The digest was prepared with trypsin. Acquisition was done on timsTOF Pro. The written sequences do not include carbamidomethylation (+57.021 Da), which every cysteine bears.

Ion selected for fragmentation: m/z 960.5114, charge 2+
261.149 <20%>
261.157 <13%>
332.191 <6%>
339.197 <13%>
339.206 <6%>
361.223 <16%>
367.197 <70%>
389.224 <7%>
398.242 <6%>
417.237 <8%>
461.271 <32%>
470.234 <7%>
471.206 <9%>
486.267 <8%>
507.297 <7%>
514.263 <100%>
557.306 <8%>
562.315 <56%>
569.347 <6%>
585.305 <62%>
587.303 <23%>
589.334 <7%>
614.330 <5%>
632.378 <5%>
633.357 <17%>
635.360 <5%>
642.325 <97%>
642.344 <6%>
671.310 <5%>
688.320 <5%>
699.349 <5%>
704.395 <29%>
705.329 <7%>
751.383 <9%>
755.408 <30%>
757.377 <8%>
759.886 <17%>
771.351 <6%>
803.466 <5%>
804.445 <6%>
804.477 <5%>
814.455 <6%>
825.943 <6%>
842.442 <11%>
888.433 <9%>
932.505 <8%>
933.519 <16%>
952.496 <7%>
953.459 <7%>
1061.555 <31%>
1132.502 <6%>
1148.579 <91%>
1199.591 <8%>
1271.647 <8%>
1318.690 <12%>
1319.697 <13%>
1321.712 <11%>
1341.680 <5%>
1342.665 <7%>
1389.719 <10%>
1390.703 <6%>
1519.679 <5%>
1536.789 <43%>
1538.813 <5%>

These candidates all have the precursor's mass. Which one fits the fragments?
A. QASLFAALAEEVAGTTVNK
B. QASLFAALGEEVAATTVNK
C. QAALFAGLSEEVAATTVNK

Candidate C. b and y ion matches: 3 for A, 8 for B and 12 for C.

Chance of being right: 99%
Fragment assignments: 261.157 (y2), 461.271 (y4), 562.315 (y5), 633.357 (y6), 704.395 (y7), 803.466 (y8), 932.505 (y9), 1061.555 (y10), 1148.579 (y11), 1318.690 (y13), 1389.719 (y14), 1536.789 (y15), 759.886 (y15-H2O²⁺), 367.197 (b4-NH3), 514.263 (b5-NH3), 585.305 (b6-NH3), 642.325 (b7-NH3), 755.408 (b8-NH3), 842.442 (b9-NH3), 1199.591 (b12-NH3), 1341.680 (b14-NH3), 1319.697 (y13 M+1)